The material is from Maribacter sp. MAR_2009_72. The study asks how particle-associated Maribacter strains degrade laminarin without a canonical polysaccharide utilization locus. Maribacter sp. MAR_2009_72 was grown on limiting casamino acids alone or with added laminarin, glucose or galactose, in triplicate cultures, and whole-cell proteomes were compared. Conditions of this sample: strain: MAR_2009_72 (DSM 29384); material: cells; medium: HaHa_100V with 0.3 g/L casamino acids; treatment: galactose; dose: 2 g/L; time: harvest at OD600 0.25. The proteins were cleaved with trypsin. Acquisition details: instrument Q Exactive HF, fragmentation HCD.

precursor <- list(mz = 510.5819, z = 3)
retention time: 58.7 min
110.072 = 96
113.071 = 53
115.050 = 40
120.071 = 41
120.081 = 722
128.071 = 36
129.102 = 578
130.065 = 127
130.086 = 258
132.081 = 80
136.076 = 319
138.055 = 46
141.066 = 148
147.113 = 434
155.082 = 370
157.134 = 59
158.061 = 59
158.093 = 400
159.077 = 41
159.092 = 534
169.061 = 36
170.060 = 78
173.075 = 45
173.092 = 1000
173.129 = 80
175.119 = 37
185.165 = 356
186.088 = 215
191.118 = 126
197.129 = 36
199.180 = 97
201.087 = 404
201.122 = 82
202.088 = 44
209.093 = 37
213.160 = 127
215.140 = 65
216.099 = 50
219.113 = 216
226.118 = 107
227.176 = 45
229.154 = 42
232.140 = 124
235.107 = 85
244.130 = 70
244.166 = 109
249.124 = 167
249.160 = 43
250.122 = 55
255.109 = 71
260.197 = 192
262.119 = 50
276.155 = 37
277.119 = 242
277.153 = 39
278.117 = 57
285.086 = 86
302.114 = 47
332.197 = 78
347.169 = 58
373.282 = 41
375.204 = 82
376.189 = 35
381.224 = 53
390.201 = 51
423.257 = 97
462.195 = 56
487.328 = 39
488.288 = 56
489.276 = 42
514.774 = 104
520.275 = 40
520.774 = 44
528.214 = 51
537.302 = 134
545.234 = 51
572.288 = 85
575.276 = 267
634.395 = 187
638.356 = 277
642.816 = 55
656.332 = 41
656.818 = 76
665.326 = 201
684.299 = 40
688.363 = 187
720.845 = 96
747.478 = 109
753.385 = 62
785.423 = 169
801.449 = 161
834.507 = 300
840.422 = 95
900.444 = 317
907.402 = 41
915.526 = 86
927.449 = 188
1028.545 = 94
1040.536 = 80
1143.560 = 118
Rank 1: AEWDKDFTNYLK (prob. 99%)
Modified residues: none | Formula: C71H100N16O22 | Theoretical neutral mass: 1528.7198 Da | Intensity explained: 49% | Bonds covered: 10 of 11
Peak identities:
147.113: y1
260.197: y2
423.257: y3
537.302: y4
638.356: y5
785.423: y6
900.444: y7
1028.545: y8
514.774: y8(2+)
1143.560: y9
572.288: y9(2+)
665.326: y10(2+)
201.087: b2
129.102: y1-H2O
130.086: y1-NH3
520.275: y4-NH3
656.818: y10-NH3(2+)
720.845: y11-H2O(2+)
545.234: b9-H2O(2+)
173.092: a2
216.099: internal TN
244.130: internal DK
249.124: internal FT
249.160: internal YL-CO
277.153: internal YL
302.114: internal WD
120.081: immonium F
136.076: immonium Y
159.092: immonium W